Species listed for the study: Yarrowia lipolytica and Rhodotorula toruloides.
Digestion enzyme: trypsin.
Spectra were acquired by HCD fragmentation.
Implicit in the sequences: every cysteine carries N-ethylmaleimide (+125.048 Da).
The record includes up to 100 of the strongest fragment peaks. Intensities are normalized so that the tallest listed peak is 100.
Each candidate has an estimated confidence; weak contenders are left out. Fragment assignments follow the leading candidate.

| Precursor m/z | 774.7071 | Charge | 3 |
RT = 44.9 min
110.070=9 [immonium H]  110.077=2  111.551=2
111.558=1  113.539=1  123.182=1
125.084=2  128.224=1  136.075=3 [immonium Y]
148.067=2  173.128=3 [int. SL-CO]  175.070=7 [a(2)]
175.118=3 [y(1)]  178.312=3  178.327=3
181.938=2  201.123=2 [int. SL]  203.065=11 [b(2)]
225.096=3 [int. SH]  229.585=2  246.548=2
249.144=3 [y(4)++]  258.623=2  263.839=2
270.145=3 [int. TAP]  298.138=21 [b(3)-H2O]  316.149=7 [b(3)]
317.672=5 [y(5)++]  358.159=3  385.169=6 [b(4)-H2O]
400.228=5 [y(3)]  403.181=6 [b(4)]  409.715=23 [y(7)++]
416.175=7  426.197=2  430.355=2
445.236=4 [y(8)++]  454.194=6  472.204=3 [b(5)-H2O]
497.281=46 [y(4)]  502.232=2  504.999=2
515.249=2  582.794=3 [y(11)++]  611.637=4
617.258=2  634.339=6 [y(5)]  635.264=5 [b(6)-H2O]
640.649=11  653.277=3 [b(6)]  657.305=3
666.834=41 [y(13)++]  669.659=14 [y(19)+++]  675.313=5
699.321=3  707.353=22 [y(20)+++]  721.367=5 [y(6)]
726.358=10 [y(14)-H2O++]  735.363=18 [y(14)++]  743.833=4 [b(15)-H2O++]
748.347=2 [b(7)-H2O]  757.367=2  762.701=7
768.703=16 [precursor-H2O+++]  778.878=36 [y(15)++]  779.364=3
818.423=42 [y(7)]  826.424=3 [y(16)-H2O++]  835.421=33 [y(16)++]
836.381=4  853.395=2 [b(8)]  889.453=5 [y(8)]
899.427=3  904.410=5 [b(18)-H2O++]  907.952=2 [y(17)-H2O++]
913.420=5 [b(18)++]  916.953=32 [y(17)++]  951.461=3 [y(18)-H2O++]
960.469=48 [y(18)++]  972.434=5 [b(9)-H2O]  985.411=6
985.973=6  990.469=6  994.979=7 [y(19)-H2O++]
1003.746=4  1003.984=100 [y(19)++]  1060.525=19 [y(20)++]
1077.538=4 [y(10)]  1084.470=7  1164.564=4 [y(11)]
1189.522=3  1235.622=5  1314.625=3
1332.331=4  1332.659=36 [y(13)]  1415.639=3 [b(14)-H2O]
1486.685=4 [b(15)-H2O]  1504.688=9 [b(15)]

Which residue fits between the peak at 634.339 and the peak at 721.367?
A residue mass of 87.032, that of serine (S), matches the observed gap of 87.028.

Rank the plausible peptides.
{"DSLSSYLSHPASSTAPSHPPQR": "99%"}